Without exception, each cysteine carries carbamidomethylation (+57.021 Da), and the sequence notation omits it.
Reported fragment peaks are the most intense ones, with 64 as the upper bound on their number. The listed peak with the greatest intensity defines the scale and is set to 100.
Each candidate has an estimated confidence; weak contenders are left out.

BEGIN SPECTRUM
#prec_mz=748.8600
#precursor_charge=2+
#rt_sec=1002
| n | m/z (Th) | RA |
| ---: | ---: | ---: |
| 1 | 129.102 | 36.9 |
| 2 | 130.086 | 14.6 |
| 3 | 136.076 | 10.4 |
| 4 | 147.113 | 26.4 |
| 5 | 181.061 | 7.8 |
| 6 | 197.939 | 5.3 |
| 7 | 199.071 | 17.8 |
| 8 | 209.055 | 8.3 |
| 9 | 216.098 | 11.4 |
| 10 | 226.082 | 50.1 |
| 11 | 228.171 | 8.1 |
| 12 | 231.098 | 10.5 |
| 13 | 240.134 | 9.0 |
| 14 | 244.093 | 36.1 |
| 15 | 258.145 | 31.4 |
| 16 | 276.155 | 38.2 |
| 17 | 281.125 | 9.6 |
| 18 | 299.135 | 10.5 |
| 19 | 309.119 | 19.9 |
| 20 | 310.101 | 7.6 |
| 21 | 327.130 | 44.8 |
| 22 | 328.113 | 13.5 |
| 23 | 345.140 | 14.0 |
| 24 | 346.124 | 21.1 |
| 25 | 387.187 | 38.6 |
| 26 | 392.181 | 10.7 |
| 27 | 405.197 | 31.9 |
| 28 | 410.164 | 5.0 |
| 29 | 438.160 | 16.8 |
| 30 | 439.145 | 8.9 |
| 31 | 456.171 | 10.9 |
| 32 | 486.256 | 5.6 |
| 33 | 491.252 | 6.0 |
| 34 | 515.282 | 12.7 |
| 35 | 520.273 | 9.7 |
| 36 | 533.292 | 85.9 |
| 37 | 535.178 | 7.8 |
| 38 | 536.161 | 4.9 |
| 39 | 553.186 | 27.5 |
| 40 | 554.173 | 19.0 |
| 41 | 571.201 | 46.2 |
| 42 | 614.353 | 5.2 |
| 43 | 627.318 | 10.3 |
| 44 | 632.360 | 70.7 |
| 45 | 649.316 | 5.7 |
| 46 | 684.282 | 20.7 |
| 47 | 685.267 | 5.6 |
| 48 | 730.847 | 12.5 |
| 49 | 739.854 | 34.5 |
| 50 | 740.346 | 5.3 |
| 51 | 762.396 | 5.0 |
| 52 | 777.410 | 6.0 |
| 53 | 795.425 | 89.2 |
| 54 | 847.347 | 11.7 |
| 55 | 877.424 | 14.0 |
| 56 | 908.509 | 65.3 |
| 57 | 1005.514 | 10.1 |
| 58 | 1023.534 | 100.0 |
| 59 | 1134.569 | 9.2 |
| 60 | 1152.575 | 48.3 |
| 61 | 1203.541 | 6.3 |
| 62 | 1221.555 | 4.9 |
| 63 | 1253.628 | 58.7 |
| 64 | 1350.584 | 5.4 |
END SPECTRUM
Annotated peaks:
147.113: y1
276.155: y2
405.197: y3
533.292: y4
632.360: y5
795.425: y6
908.509: y7
1023.534: y8
1152.575: y9
1253.628: y10
627.318: y10++
244.093: b2
345.140: b3
1221.555: b10
129.102: y1-H2O
130.086: y1-NH3
258.145: y2-H2O
387.187: y3-H2O
515.282: y4-H2O
614.353: y5-H2O
777.410: y6-H2O
1134.569: y9-H2O
226.082: b2-H2O
327.130: b3-H2O
328.113: b3-NH3
456.171: b4-H2O
571.201: b5-H2O
684.282: b6-H2O
685.267: b6-NH3
847.347: b7-H2O
1203.541: b10-H2O
216.098: a2
739.854: parent-H2O++
740.346: parent-NH3++
228.171: VK internal
231.098: TE internal
346.124: TED internal
392.181: DLY internal
486.256: VKEE internal
491.252: DLYV internal
520.273: YVKE internal
136.076: imm(Y)
Candidate sequences:
- ENTEDLYVKEEK 99%
Formula: C64H101N15O26 | Calculated monoisotopic mass: 1495.7042 Da | Explained intensity: 83% | Bond coverage: 10 of 11 | Source protein: homoisocitrate dehydrogenase (SMACR_00496, A0A8S9A0K1) | Residues: 126-137 | Precursor neutral mass: 1495.705 Da

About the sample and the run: The sample originates from Sordaria macrospora. Sample details: strain: R19027 (wild type); genotype: wild type; genome: PRJNA391581; material: mycelium; time: 7 days; medium: BMM liquid medium; method: trypsin digestion, pH 8. Cleaved with trypsin.